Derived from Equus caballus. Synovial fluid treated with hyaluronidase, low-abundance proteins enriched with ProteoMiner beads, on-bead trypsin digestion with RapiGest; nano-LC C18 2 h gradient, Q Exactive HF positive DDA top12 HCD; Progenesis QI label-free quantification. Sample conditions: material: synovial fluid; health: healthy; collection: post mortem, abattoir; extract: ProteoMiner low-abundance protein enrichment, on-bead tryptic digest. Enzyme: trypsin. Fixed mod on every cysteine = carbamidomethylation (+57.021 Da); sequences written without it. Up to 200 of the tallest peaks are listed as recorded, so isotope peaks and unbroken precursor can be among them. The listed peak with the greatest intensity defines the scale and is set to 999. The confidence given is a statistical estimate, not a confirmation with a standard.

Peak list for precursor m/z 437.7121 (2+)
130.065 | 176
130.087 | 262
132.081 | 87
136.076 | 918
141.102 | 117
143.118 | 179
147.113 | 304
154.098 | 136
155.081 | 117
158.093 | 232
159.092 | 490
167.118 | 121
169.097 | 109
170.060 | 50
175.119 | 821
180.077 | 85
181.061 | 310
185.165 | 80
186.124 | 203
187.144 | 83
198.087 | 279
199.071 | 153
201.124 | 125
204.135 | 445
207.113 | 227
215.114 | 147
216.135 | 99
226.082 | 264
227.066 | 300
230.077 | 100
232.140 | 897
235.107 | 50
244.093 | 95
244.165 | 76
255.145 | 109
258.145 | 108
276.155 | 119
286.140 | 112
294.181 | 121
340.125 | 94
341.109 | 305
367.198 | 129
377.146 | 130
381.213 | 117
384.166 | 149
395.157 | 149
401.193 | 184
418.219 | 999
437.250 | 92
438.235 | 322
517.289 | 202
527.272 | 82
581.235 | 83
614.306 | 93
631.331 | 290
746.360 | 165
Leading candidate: QDNVWGR
Certainty: firm
Not ruled out: none in contention
Molecular formula: C37H55N13O12
Mass error: +0.4 ppm
Share of listed intensity explained: 46%
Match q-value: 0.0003
Neutral mass: 873.410 Da
Stretches of unproven order: none
Peak assignments:
  175.119 y1+
  232.140 y2+
  418.219 y3+
  517.289 y4+
  631.331 y5+
  746.360 y6+
  244.093 b2+
  158.093 y1-NH3+
  215.114 y2-NH3+
  401.193 y3-NH3+
  614.306 y5-NH3+
  226.082 b2-H2O+
  227.066 b2-NH3+
  340.125 b3-H2O+
  341.109 b3-NH3+
  230.077 internal DN
  159.092 W immonium